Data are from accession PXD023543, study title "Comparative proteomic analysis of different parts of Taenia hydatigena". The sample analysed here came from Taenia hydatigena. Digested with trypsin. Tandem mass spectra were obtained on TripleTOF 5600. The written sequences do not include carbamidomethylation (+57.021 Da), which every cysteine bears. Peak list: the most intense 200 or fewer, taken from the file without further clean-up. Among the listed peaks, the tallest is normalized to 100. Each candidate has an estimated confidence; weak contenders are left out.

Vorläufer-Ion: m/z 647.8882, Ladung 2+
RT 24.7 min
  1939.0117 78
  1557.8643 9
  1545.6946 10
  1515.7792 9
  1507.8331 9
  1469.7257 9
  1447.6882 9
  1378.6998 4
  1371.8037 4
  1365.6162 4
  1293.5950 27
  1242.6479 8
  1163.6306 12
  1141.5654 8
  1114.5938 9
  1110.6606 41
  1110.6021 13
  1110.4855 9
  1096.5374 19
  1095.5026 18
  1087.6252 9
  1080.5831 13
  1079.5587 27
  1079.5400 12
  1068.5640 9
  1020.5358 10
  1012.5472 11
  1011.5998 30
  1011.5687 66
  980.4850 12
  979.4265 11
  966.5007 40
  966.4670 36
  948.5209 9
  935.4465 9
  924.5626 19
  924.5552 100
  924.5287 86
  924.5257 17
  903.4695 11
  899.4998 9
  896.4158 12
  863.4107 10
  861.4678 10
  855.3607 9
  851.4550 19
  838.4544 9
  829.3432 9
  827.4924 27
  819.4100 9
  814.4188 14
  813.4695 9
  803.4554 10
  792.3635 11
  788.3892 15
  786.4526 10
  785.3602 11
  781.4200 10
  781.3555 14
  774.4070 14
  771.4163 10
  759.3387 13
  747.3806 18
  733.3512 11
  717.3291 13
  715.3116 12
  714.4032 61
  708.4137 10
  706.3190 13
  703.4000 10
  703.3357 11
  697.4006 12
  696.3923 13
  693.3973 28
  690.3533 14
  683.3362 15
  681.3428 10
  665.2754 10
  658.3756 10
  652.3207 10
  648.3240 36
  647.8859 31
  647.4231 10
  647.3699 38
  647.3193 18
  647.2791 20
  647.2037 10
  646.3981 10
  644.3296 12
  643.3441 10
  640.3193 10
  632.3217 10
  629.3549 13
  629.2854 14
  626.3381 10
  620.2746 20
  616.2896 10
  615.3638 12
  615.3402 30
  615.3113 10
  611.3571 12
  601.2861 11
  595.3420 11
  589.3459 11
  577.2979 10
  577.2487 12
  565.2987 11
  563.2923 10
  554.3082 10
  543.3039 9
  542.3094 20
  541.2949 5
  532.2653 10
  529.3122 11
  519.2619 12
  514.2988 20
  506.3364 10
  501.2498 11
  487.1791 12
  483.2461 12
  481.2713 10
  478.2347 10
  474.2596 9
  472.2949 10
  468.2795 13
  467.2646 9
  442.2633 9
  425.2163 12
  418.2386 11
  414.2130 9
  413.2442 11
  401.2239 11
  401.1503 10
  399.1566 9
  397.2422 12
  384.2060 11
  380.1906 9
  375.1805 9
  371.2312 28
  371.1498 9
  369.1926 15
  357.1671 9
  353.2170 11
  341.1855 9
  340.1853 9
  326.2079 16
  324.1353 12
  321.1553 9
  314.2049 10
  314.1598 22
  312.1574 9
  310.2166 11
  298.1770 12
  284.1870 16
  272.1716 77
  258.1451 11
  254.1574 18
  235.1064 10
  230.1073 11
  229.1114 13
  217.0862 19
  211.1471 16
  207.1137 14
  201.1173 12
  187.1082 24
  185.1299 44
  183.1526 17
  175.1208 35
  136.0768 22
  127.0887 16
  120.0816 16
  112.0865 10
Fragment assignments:
m/z 175.1208: y1 +R
m/z 272.1716: y2 +P
m/z 514.2988: y4 +IE
m/z 615.3402: y5 +T
m/z 714.4032: y6 +V
m/z 827.4924: y7 +I
m/z 924.5552: y8 +P
m/z 1011.5687: y9 +S
m/z 1110.6606: y10 +V
m/z 185.1299: b2 +IA
m/z 371.2312: b4 +VS
m/z 468.2795: b5 +P
m/z 696.3923: y6-H2O
m/z 353.2170: b4-H2O
m/z 647.8859: prec(2+)
m/z 258.1451: internal-AVS
m/z 298.1770: internal-SPI
m/z 314.2049: internal-IVT
m/z 340.1853: internal-IEP
m/z 397.2422: internal-VSPI
m/z 112.0865: imm(R-NH3)
Top candidate: IAVSPIVTIEPR (very strong, 99%)
Modified residues: none
Chemical formula: C59H103N15O17
Monoisotopic mass: 1293.7656 Da
Mass error: -2.9 ppm
Backbone bonds with an ion: 9 of 11